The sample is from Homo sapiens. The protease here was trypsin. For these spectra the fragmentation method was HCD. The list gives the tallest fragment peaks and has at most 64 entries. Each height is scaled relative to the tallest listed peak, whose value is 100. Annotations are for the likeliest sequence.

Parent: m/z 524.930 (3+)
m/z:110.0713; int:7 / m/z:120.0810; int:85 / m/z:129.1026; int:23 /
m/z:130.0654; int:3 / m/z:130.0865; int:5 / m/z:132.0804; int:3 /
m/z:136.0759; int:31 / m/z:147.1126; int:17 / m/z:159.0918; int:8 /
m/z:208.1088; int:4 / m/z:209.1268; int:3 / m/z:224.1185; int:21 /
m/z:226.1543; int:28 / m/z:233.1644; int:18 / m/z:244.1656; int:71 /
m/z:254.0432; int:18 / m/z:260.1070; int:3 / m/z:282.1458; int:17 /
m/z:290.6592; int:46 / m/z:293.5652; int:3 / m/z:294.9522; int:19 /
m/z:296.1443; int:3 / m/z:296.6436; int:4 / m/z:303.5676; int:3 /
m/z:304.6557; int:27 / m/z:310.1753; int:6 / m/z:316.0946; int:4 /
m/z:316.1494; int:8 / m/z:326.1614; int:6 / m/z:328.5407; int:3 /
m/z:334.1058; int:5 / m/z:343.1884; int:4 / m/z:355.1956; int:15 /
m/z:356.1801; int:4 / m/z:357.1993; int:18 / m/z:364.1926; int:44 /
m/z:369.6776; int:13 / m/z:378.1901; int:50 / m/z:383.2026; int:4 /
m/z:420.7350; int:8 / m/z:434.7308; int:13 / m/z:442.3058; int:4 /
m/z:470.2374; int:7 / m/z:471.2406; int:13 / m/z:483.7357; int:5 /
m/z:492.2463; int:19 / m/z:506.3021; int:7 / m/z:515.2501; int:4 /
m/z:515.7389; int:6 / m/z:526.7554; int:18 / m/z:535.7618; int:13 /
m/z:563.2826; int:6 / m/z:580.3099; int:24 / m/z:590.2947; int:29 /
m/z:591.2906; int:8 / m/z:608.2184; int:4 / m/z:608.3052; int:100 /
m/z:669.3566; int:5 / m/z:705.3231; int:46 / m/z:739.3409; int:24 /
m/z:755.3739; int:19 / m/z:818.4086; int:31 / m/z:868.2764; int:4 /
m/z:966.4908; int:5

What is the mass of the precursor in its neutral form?
Result 1571.768 Da; calc: (m/z − 1.00728) × 3.

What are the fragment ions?
110.0713 → H immonium
120.0810 → F immonium
129.1026 → y1-H2O
130.0865 → y1-NH3
147.1126 → y1
159.0918 → W immonium
226.1543 → y2-H2O
244.1656 → y2
260.1070 → internal MQ
296.1443 → b4-NH3^2
304.6557 → b4^2
316.0946 → internal DSM-H2O
316.1494 → internal LDS
326.1614 → b2-NH3
334.1058 → internal DSM
343.1884 → b2
355.1956 → y3-NH3
369.6776 → b5-NH3^2
378.1901 → b5^2
434.7308 → b6^2
483.7357 → b7-NH3^2
492.2463 → b7^2
526.7554 → b8-H2O^2
535.7618 → b8^2
580.3099 → a4
590.2947 → y5
608.3052 → b4
705.3231 → y6
755.3739 → b5
818.4086 → y7

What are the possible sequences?
WRQHFLDSMQPK [near certain, 99%]

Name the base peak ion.
The peak at m/z 608.3052 is assigned to b4, which represents the first 4 residues (WRQH), charge 1+.